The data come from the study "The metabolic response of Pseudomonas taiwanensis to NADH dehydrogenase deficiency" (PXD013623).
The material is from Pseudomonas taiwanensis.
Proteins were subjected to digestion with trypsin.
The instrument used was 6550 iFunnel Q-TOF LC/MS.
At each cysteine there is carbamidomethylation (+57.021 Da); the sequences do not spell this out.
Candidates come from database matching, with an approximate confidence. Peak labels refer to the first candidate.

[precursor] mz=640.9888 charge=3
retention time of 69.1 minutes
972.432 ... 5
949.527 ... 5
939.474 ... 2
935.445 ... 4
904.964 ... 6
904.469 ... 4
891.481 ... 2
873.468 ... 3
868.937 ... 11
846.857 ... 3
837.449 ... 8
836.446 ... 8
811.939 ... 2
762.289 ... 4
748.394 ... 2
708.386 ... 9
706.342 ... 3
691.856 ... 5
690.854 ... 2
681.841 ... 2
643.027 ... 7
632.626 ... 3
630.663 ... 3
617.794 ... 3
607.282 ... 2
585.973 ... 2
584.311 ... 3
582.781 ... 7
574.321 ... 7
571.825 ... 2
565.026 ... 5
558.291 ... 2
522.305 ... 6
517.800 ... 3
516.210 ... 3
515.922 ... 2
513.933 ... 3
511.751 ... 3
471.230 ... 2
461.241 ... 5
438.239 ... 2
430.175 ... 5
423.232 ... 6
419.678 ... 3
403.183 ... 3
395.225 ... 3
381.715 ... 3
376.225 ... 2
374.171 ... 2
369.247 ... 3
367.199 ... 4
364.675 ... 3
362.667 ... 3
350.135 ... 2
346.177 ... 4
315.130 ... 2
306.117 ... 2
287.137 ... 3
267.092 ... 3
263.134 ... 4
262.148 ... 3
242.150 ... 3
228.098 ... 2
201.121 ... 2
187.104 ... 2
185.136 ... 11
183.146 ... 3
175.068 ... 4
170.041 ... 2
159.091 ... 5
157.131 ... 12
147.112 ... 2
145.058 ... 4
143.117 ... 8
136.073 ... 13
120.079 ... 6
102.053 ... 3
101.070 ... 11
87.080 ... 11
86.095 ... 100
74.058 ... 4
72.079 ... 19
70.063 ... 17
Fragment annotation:
| m/z | ion |
|---|---|
| 423.232 | y3 |
| 522.305 | y4 |
| 708.386 | y5 |
| 836.446 | y6 |
| 949.527 | y7 |
| 175.068 | b2 |
| 374.171 | b4 |
| 762.289 | b8 |
| 972.432 | b10 |
| 346.177 | y5-17^2 |
| 571.825 | y9-17^2 |
| 228.098 | b3-18 |
| 242.150 | LQ internal |
| 287.137 | SAQ internal |
| 70.063 | imm. P |
| 72.079 | imm. V |
| 86.095 | imm. L/I |
| 101.070 | imm. Q |
| 120.079 | imm. F |
| 159.091 | imm. W |
| 837.449 | y6 13C |
Possible sequences:
1. SSAQGSEDPILQWVTFR: 90%
Mods: none; Molecular formula: C85H129N23O28; Calculated mass: 1919.9377 Da; Error: +3.6 ppm; Matched intensity: 48%; Bond coverage: 8 of 16; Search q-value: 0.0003; Protein: Chemotaxis protein CheW (ICN73_25060, A0A7L9GF45); Neutral mass: 1919.945 Da